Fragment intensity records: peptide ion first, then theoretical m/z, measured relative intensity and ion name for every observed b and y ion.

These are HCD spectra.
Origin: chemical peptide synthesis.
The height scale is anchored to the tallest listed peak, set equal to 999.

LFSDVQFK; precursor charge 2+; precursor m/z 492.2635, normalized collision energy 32
147.113	50	y1
261.160	140	b2
294.181	260	y2
422.240	120	y3
521.308	230	y4
636.335	100	y5
723.367	999	y6
870.436	350	y7

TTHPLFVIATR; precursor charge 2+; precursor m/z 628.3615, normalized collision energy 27
340.162	380	b3
347.204	20	y3
458.784	80	y8^2+
460.288	20	y4
527.314	440	y9^2+
550.298	20	b5
559.356	40	y5
577.838	30	y10^2+
697.367	10	b6
706.425	70	y6
819.509	60	y7
916.561	999	y8
1053.620	40	y9

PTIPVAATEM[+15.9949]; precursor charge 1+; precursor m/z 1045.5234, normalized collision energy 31
166.053	150	y1
199.108	160	b2
295.096	120	y2
312.192	250	b3
396.144	200	y3
409.245	140	b4
467.181	140	y4
508.313	180	b5
538.218	200	y5
579.350	200	b6
650.387	150	b7
734.339	999	y7
751.435	70	b8
847.423	90	y8
880.477	70	b9

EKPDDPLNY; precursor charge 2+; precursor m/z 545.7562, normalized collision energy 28
182.081	809	y1
258.145	20	b2
296.124	340	y2
341.656	40	b6^2+
398.198	140	b7^2+
455.219	70	b8^2+
470.225	20	b4
506.261	100	y4
585.251	150	b5
621.288	20	y5
682.304	90	b6
795.388	999	b7
833.368	150	y7
909.431	260	b8
961.463	20	y8

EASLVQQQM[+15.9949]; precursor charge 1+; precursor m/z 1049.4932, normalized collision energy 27
166.053	370	y1
294.112	979	y2
401.203	300	b4
422.170	849	y3
500.271	529	b5
550.229	999	y4
628.330	350	b6
649.297	440	y5
756.389	539	b7
849.413	260	y7

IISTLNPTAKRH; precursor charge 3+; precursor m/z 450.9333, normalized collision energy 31
156.077	539	y1
227.175	180	b2
312.178	40	y2
314.207	10	b3
355.209	210	y6^2+
412.230	190	y7^2+
440.273	40	y3
468.772	150	y8^2+
511.310	60	y4
519.296	100	y9^2+
562.812	999	y10^2+
612.358	60	y5
619.354	170	y11^2+
709.410	669	y6
823.453	210	y7
936.537	50	y8

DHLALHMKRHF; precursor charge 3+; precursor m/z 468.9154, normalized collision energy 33
166.086	999	y1
219.111	47	b4^2+
253.093	749	b2
303.145	94	y2
344.182	47	b6^2+
359.694	125	y5^2+
366.177	140	b3
428.224	265	y6^2+
437.214	94	b4
459.246	78	y3
484.766	94	y7^2+
520.285	187	y8^2+
550.298	125	b5
576.827	468	y9^2+
587.341	219	y4
620.330	47	b10^2+
645.356	78	y10^2+
687.357	31	b6
718.382	234	y5
855.441	47	y6

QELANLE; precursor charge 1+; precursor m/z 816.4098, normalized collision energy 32
258.108	999	b2
261.145	226	y2
371.193	939	b3
375.187	95	y3
442.230	297	b4
446.225	59	y4
556.273	155	b5
559.309	71	y5
669.357	59	b6